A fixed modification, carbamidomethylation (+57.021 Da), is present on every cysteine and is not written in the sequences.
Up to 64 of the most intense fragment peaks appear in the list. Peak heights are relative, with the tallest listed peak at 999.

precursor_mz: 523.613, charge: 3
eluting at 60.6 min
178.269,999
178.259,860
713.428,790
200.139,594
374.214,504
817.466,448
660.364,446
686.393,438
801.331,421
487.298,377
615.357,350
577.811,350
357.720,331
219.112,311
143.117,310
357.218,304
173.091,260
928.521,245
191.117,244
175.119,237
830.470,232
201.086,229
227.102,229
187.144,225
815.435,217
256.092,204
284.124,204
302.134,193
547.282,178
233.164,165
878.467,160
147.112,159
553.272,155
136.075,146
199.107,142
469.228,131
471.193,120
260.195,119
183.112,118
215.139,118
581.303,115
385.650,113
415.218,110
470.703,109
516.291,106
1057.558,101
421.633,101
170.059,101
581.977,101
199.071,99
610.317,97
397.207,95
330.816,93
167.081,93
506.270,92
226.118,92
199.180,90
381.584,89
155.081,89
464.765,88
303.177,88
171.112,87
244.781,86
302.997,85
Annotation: y1 +R = 175.119, y2 +Q = 303.177, y3 +A = 374.214, y4 +L = 487.298, y5 +Q = 615.357, y6 +A = 686.393, y7 +E = 815.435, y8 +I = 928.521, y8^2 = 464.765, y9 +E = 1057.558, y10^2 +P = 577.811, b2 +AE = 201.086, b3 +T = 302.134, b4 +L = 415.218, b3-H2O = 284.124, b4-H2O = 397.207, a2 = 173.091, internal-PEIE = 469.228
Leading candidate: AETLPEIEAQLAQR
Probability: 99%
Other possibilities: -
Modified residues: none
Theoretical neutral mass: 1567.8206 Da
Backbone bonds with an ion: 12 of 13
Precursor neutral mass: 1567.817 Da
Order not shown by the fragments: A1-E2

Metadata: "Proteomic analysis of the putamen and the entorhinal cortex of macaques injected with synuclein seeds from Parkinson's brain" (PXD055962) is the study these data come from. Putamen and entorhinal cortex patches lysed in RIPA; 5 µg protein short SDS-PAGE, in-gel trypsin digestion, peptide extraction; label-free LC-MS/MS on Orbitrap Fusion Lumos. Conditions of this sample: organism: Papio (baboon). Digestion of the proteins employed trypsin. Instrument: Orbitrap Fusion Lumos, HCD.